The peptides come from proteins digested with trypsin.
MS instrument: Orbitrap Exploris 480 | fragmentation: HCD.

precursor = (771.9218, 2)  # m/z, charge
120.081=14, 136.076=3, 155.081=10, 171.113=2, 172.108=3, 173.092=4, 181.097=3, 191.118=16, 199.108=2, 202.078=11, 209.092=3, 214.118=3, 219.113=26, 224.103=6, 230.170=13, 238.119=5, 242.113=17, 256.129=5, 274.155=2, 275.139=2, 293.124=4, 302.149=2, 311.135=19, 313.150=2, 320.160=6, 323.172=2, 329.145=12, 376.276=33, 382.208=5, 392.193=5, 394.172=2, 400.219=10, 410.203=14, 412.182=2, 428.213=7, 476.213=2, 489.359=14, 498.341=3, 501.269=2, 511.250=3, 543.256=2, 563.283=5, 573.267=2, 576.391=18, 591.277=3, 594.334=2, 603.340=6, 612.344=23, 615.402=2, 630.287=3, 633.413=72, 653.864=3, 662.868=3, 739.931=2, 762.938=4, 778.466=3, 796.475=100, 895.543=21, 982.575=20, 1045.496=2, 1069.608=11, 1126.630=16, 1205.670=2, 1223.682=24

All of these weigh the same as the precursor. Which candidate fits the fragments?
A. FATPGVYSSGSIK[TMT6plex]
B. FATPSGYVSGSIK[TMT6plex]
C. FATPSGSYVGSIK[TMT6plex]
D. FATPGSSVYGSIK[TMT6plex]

Answer D: FATPGSSVYGSIK[TMT6plex]. Count of matched b and y ions: 11 for A, 11 for B, 12 for C and 14 for D.

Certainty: 0.99
Explained peaks: imm(F) = 120.081; imm(Y) = 136.076; internal PG = 155.081; internal TP-CO = 171.113; internal AT = 173.092; internal TP-H2O = 181.097; a(2) = 191.118; internal TP = 199.108; b(2) = 219.113; internal PGS-H2O = 224.103; intact tag = 230.170; internal TPG-H2O = 238.119; internal PGS = 242.113; internal TPG = 256.129; b(3)-H2O = 302.149; b(3) = 320.160; internal PGSS = 329.145; y(1) = 376.276; internal PGSSV = 428.213; y(2) = 489.359; b(6)-H2O = 543.256; y(3) = 576.391; internal PGSSVY = 591.277; y(10)-H2O++ = 603.340; y(10)++ = 612.344; y(4)-H2O = 615.402; b(7)-H2O = 630.287; y(4) = 633.413; y(11)-H2O++ = 653.864; y(11)++ = 662.868; y(5)-H2O = 778.466; y(5) = 796.475; y(6) = 895.543; y(7) = 982.575; y(8) = 1069.608; y(9) = 1126.630; y(10)-H2O = 1205.670; y(10) = 1223.682